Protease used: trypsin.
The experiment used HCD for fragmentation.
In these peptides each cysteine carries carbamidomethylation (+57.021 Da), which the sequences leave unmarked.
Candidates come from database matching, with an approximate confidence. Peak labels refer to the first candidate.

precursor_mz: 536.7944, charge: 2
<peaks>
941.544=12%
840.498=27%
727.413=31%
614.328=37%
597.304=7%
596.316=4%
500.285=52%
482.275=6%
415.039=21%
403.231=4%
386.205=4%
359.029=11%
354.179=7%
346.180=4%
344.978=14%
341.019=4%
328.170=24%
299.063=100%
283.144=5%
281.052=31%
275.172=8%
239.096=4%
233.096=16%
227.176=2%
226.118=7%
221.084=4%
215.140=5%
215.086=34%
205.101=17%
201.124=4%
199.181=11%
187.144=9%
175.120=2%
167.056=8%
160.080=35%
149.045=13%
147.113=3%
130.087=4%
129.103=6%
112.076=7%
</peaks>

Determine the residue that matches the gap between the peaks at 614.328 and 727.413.
For a gap of 113.085, the match is leucine or isoleucine (L/I), with residue mass 113.084.

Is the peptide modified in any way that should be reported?
Modifications to report: none.

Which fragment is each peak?
129.103 is y1-18, 130.087 is y1-17, 147.113 is y1, 187.144 is internal TL-28, 199.181 is internal LI-28, 201.124 is y2-17, 205.101 is a2, 215.086 is b2-18, 215.140 is internal TL, 226.118 is internal PQ, 227.176 is internal LI, 233.096 is b2, 275.172 is y3, 328.170 is b3-18, 346.180 is b3, 354.179 is internal PQGA, 386.205 is y4-17, 403.231 is y4, 500.285 is y5, 597.304 is y6-17, 614.328 is y6, 727.413 is y7, 840.498 is y8, 941.544 is y9

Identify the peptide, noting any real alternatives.
MTLINPQGAK
Est. probability: 99%
Close rivals: nothing close

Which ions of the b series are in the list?
b2 and b3.

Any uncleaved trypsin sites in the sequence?
Zero.

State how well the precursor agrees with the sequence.
Compared with the calculated m/z (536.7946), the error amounts to -0.4 ppm.